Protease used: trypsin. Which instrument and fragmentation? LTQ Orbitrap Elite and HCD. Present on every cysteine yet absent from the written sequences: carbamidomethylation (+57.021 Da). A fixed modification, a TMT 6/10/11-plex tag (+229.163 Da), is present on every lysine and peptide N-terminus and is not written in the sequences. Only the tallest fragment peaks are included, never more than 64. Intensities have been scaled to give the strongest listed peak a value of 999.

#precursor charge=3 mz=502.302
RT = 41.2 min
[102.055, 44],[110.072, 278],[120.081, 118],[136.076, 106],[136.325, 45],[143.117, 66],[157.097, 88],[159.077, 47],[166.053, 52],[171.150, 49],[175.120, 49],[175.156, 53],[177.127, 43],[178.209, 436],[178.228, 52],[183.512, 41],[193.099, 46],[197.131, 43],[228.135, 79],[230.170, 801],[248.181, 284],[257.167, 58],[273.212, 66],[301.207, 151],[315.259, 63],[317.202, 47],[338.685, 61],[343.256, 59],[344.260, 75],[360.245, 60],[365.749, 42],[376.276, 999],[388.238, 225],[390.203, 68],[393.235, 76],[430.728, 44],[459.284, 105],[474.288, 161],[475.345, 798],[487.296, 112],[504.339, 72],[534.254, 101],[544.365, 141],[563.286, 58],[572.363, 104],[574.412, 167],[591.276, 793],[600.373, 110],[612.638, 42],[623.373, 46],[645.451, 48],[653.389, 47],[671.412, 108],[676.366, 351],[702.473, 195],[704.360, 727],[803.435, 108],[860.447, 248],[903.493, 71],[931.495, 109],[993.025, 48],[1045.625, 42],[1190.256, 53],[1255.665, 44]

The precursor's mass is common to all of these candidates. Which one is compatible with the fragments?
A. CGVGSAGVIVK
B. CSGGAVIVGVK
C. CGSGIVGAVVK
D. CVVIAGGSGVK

Answer: C

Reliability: 99%
Explained peaks:
- 157.097: VG internal
- 228.135: VGA internal
- 230.170: tag ion
- 376.276: y1
- 390.203: b1
- 475.345: y2
- 534.254: b3
- 574.412: y3
- 591.276: b4
- 645.451: y4
- 676.366: a5
- 702.473: y5
- 704.360: b5
- 803.435: b6
- 860.447: b7
- 903.493: a8
- 931.495: b8